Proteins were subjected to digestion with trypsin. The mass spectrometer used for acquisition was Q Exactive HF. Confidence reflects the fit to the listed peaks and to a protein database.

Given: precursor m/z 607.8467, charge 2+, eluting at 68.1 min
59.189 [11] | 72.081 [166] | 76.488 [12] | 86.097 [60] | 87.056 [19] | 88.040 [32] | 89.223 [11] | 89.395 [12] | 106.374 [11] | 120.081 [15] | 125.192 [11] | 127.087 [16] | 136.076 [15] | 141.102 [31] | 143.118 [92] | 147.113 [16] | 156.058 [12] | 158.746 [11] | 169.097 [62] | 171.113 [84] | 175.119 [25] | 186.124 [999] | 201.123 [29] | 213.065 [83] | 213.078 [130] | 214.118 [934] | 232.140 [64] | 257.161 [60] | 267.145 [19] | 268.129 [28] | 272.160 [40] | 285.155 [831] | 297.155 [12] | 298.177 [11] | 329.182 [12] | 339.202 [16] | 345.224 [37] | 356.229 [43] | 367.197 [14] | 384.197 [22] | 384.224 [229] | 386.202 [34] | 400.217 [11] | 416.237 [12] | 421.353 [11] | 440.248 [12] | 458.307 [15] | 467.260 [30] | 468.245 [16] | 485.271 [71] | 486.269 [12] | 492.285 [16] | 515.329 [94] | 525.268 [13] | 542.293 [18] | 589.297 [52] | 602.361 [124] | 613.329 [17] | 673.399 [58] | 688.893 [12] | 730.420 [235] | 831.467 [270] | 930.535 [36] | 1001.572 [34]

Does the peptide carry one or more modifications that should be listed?
No.

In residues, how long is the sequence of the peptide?
The peptide is 13 residues long.

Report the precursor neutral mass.
1213.679 Da, calculated as (m/z − 1.00728) × 2.

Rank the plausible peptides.
* NVAVTGASGLLGR: 0.99

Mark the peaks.
mz,ion
72.08,imm(V)
86.10,imm(L/I)
87.06,a1
143.12,VA-CO internal
171.11,VA internal
175.12,y1
186.12,a2
201.12,VT internal
214.12,b2
232.14,y2
257.16,a3
267.15,b3-H2O
268.13,b3-NH3
272.16,AVT internal
285.16,b3
329.18,AVTG internal
345.22,y3
356.23,a4
367.20,b4-NH3
384.22,b4
416.24,y9²⁺
458.31,y4
467.26,b5-H2O
468.25,b5-NH3
485.27,b5
492.29,y11-H2O²⁺
515.33,y5
525.27,b6-NH3
542.29,b6
602.36,y6
613.33,b7
673.40,y7
730.42,y8
831.47,y9
930.54,y10
1001.57,y11